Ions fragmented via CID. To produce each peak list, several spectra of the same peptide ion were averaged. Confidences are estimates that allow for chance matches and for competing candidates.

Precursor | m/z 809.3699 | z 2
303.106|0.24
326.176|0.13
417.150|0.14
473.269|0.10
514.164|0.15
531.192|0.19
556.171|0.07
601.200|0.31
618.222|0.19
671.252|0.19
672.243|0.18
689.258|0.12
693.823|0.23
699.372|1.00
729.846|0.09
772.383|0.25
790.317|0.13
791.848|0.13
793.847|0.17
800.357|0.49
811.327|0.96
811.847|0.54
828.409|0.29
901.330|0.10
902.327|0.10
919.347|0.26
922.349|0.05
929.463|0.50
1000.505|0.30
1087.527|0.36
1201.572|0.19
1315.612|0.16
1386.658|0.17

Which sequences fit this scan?
C(cam)AAGGNSATEPYIVAH 0.99

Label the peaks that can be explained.
| m/z | ion |
|---|---|
| 326.176 | y3 |
| 699.372 | y6 |
| 828.409 | y7 |
| 929.463 | y8 |
| 1000.505 | y9 |
| 1087.527 | y10 |
| 1201.572 | y11 |
| 1315.612 | y13 |
| 1386.658 | y14 |
| 693.823 | y14^2 |
| 303.106 | b3 |
| 417.150 | b5 |
| 531.192 | b6 |
| 618.222 | b7 |
| 689.258 | b8 |
| 919.347 | b10 |
| 514.164 | b6-NH3 |
| 601.200 | b7-NH3 |
| 671.252 | b8-H2O |
| 901.330 | b10-H2O |
| 902.327 | b10-NH3 |
| 800.357 | prec-H2O^2 |
| 473.269 | int. PYIV |

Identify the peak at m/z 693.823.
For m/z 693.823, the assignment is y14^2: the last 14 residues (AGGNSATEPYIVAH), charge 2+.

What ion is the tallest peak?
m/z 699.372 is identified as y6, representing the last 6 residues (PYIVAH), charge 1+.

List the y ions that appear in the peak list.
y3, y6, y7, y8, y9, y10, y11, y13 and y14.